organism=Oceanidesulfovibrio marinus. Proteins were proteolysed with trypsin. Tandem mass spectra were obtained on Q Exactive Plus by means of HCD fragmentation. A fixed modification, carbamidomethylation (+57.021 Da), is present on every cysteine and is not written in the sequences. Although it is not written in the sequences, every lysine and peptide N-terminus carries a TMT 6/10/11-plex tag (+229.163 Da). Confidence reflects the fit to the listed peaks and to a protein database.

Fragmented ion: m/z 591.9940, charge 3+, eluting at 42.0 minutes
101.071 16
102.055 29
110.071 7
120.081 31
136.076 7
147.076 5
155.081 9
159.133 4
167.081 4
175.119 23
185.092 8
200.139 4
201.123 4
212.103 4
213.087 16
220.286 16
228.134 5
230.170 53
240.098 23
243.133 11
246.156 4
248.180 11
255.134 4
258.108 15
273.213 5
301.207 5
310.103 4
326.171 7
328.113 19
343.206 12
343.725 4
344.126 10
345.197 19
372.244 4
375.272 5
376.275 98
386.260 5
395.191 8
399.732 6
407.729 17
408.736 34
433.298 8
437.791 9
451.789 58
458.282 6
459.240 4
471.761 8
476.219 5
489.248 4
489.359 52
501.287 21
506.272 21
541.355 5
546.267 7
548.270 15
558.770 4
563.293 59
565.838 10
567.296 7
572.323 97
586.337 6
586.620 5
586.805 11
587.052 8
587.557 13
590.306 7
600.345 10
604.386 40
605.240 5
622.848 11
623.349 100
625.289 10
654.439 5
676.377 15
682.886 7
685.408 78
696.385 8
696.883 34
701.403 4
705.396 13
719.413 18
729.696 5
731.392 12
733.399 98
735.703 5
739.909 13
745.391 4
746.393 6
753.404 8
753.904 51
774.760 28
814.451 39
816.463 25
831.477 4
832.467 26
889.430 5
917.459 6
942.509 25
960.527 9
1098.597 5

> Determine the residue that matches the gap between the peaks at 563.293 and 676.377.
gap=113.084; residue=leucine or isoleucine (L/I); residue mass=113.084

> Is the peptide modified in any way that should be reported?
No modification to report.

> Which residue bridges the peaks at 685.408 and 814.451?
A gap of 129.043 fits glutamate (E), residue mass 129.043.

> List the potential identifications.
- AAEALEQVGLGPYAR (confidence 99%)

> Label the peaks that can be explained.
175.119 y1
246.156 y2
506.272 y4
563.293 y5
676.377 y6
733.399 y7
832.467 y8
960.527 y9
301.207 b1
372.244 b2
501.287 b3
572.323 b4
685.408 b5
814.451 b6
942.509 b7
1098.597 b9
489.248 y4-NH3
546.267 y5-NH3
273.213 a1
228.134 GLG internal
101.071 imm Q
102.055 imm E
136.076 imm Y
230.170 tag ion

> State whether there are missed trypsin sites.
There are none.

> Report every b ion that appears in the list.
b1, b2, b3, b4, b5, b6, b7 and b9.

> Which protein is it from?
Glycine betaine/L-proline ABC transporter ATP-binding protein ProV (proV, A0ABX6NLA9), residues 145 to 159 (shared; other genes: 1).

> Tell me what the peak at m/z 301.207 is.
m/z: 301.207 | Ion: b1 | Description: the first residue (A), charge 1+